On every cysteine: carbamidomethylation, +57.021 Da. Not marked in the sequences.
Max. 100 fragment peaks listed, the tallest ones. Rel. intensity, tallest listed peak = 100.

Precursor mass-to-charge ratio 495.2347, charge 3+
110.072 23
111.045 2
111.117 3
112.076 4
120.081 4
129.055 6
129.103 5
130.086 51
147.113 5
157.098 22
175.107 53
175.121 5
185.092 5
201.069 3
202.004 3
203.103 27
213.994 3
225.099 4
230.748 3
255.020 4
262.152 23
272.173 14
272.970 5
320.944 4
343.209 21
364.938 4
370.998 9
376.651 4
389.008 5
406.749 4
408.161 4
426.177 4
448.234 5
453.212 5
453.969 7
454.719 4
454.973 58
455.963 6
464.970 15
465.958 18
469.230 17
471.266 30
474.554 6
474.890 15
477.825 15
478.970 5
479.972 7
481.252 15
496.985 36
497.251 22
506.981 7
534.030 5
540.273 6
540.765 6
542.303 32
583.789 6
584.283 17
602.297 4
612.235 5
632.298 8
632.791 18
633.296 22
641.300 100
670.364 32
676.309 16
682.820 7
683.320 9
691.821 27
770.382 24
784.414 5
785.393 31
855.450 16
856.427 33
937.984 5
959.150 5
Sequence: TTNSSHAN(deam)GAAQAPR
Est. probability: 0.99
Modifications: deamidation on N8 | Mass error: +0.8 ppm | Explained intensity: 51% | Source protein: E3 ubiquitin-protein ligase UBR5 (UBR5, O95071) | Location: 1698-1712 | Protein's organism: Homo sapiens | Neutral mass: 1482.682 Da | Order taken from the database: G9-A10
Peak assignments:
175.121  y_1
272.173  y_2
343.209  y_3
471.266  y_4
542.303  y_5
670.364  y_7
785.393  y_8
856.427  y_9
497.251  y_10(2+)
540.765  y_11(2+)
584.283  y_12(2+)
641.300  y_13(2+)
691.821  y_14(2+)
203.103  b_2
632.298  y_13-18(2+)
632.791  y_13-17(2+)
682.820  y_14-18(2+)
683.320  y_14-17(2+)
185.092  b_2-18
175.107  a_2
225.099  int. SH
110.072  imm. H
633.296  y_13-17(2+) 13C

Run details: Sampled organism(s): Homo sapiens. For digestion, trypsin was used. Frag. method: HCD.